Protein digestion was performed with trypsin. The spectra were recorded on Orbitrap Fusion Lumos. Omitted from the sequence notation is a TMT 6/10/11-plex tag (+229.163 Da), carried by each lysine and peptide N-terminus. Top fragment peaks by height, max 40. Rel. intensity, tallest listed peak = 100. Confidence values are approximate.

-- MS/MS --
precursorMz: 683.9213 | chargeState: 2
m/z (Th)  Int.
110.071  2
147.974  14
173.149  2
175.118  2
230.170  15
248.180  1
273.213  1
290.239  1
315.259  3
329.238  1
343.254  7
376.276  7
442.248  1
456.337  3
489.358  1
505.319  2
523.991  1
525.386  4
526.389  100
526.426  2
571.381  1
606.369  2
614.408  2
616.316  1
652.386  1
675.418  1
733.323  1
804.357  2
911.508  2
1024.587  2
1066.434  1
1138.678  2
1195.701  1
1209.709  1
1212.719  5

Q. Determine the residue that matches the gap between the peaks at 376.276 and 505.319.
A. The separation is 129.043, consistent with glutamate (E) at residue mass 129.043.

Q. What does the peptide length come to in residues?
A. Its length is 8 residues.

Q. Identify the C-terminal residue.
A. That is lysine (K).

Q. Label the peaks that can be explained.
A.
230.170: whole tag
315.259: a1
343.254: b1
376.276: y1
456.337: b2
505.319: y2
606.369: y3
614.408: b4
911.508: y6
1024.587: y7

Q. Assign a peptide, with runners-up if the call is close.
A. LIGTFTEK
Probability correct: 99%
Alternative assignments: none found